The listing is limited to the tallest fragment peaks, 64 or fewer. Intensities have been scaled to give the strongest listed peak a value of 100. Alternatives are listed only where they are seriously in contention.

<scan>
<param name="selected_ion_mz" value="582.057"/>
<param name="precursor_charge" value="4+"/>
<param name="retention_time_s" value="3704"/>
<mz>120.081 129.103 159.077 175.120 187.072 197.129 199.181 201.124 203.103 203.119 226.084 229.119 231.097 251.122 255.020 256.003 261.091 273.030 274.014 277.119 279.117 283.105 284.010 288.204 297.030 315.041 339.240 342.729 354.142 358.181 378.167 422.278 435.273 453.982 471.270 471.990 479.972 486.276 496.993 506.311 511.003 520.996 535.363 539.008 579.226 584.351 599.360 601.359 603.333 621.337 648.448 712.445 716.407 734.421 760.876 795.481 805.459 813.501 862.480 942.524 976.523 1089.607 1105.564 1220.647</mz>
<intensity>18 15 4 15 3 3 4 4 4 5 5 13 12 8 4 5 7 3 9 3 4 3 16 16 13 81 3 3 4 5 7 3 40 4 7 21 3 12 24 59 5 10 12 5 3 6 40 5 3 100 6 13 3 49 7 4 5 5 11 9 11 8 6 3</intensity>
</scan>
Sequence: KPIM[+15.9949]IITEFMENGALDAFLR
Posterior probability: 99%
Mods: oxidation on M4 | Chemical formula: C105H169N25O30S2 | Calculated monoisotopic mass: 2324.1909 Da | Explained intensity: 66% | Backbone bonds with an ion: 15 of 19 | Neutral mass: 2324.199 Da
Marked peaks: 175.120 is y1 | 288.204 is y2 | 435.273 is y3 | 506.311 is y4 | 621.337 is y5 | 734.421 is y6 | 805.459 is y7 | 862.480 is y8 | 976.523 is y9 | 1105.564 is y10 | 339.240 is b3 | 486.276 is b4 | 599.360 is b5 | 712.445 is b6 | 1089.607 is b9 | 1220.647 is b10 | 760.876 is b13(2+) | 603.333 is y5-18 | 716.407 is y6-18 | 422.278 is b4-64 | 535.363 is b5-64 | 648.448 is b6-64 | 795.481 is b7-18 | 159.077 is int. DA-28 | 187.072 is int. DA | 201.124 is int. LD-28 | 203.103 is int. TE-28 | 229.119 is int. LD | 231.097 is int. TE | 251.122 is int. FM-28 | 261.091 is int. ME | 277.119 is int. EF | 279.117 is int. FM | 358.181 is int. PIM[+15.9949] | 378.167 is int. TEF | 584.351 is int. PIM[+15.9949]II | 120.081 is F immonium

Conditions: Taxonomy: Homo sapiens. Enzyme used for proteolysis: trypsin. Acquired with HCD fragmentation.